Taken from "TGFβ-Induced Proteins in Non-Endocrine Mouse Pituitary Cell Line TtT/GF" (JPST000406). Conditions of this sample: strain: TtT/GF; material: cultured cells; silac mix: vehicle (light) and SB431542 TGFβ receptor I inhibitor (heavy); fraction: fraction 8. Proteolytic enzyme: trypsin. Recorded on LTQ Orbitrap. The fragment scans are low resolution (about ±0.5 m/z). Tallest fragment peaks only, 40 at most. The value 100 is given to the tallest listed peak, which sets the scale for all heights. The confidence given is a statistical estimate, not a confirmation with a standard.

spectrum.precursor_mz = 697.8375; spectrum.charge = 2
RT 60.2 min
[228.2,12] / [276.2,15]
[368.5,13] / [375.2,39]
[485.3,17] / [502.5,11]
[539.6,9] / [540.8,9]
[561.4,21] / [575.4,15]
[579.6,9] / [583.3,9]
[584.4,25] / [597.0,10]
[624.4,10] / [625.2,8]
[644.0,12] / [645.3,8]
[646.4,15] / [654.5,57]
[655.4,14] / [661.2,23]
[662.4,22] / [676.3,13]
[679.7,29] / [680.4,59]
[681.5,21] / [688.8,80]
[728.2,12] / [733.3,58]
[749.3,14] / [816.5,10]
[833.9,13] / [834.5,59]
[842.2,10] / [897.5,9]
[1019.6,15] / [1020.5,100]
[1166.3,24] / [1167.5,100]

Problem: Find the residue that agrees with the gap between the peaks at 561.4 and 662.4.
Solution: Spacing 101.0 -> threonine (T), residue mass 101.0.

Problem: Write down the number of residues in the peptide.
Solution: 11 residues long.

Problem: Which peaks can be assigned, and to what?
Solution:
y5 646.4
y6 733.3
y7 834.5
y8 1020.5
y9 1167.5
y9^2+ 584.4
b2 228.2
b3 375.2
b4 561.4
b5 662.4
b6 749.3
y7-H2O 816.5
y9-H2O^2+ 575.4
b5-NH3 645.3
precursor-H2O^2+ 688.8

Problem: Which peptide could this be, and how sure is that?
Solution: NLFWTSYDTNK[Label:13C(6)]
P(correct): 99%